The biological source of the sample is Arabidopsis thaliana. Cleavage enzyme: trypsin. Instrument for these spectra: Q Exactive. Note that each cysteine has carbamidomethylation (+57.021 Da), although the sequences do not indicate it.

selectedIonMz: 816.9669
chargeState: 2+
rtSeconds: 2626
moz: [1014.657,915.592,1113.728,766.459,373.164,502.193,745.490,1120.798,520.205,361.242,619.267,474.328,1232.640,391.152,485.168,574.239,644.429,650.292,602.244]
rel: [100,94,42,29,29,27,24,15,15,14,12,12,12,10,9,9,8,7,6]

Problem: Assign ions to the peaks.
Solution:
361.242	y3+ +LTK
474.328	y4+ +I
644.429	y6+ +GL
745.490	y7+ +T
915.592	y9+ +GI
1014.657	y10+ +V
1113.728	y11+ +V
520.205	b4+
619.267	b5+ +V
502.193	b4-H2O+
602.244	b5-NH3+

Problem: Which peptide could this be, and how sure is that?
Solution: EFNEVVGITGLILTK (99%)